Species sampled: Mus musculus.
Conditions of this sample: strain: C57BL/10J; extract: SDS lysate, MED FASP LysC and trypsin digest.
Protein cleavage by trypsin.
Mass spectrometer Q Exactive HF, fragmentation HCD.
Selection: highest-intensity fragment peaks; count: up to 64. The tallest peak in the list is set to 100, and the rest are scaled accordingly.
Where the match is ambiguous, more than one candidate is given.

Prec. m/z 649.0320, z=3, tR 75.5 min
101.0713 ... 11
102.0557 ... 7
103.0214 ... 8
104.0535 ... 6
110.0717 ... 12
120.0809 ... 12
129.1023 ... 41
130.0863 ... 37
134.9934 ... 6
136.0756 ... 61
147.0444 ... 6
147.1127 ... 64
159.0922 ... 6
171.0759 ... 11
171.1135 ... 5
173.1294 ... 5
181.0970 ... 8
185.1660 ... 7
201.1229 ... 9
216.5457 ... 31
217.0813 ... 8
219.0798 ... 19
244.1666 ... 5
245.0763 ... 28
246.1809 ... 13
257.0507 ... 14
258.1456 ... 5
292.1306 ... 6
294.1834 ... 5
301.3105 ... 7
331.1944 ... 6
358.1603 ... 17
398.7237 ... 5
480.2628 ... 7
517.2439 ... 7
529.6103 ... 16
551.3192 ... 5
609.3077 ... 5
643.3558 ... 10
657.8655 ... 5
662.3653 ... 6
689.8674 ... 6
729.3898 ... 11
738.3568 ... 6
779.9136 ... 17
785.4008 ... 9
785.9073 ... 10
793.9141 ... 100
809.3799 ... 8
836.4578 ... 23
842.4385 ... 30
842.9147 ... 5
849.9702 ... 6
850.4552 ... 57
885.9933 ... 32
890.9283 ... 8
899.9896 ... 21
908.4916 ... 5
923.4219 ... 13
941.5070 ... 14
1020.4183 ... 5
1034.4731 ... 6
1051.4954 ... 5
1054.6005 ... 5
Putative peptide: INRIFHERFPFELVK
Est. probability: 0.45
Alternative assignments: INRIFHERFPFEIVK (confidence 0.45)
Mass alone cannot separate the I and L versions.
Fragment annotation (best match): 147.1127 y(1); 246.1809 y(2); 729.3898 b(11)²⁺; 793.9141 b(12)²⁺; 850.4552 b(13)²⁺; 899.9896 b(14)²⁺; 129.1023 y(1)-H2O; 130.0863 y(1)-NH3; 785.4008 b(12)-NH3²⁺; 643.3558 p-NH3³⁺; 102.0557 imm E; 110.0717 imm H; 120.0809 imm F; 785.9073 b(12)-NH3²⁺+i
Likely also present: DELVYQYLQK [z=2] - 245.0763 b(2); 358.1603 b(3); 551.3192 y(4); 842.4385 y(6); 941.5070 y(7)